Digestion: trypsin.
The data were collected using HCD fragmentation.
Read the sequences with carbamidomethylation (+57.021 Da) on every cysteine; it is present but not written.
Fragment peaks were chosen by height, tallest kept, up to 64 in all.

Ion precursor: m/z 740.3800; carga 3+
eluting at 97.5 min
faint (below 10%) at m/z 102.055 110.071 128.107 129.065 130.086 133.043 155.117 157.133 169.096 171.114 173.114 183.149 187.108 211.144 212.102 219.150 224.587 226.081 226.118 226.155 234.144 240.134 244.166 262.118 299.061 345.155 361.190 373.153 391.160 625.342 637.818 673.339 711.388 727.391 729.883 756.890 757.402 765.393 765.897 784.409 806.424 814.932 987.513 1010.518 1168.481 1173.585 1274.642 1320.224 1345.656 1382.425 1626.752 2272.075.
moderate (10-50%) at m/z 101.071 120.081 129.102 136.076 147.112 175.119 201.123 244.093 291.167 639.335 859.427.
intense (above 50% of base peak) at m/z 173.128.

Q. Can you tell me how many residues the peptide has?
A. Its length is 21 residues.

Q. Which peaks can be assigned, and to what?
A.
173.13: a2
129.10: y1-H2O
201.12: b2
120.08: immonium F
136.08: immonium Y
244.09: EN internal
147.11: y1
859.43: y8
291.17: y3
639.34: y6
1345.66: y13
765.90: y15^2 M+1
1173.59: y11
1274.64: y12
765.39: y15^2
226.08: EN-H2O internal
130.09: y1-NH3
814.93: y16^2
102.06: immonium E
391.16: ENF internal
262.12: NF internal
673.34: y13^2
784.41: y7-H2O
756.89: y15-NH3^2
637.82: y12^2
729.88: y14^2
806.42: y16-NH3^2
171.11: VA internal
987.51: y9
234.14: y2

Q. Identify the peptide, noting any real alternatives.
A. TVENFVALATGEKGYGYKGSK (prob. 99%)

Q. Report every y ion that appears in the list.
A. y1, y2, y3, y6, y8, y9, y11, y12, y13, y14, y15 and y16.

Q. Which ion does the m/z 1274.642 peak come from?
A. What appears at m/z 1274.642 is y12, namely the last 12 residues (TGEKGYGYKGSK), charge 1+.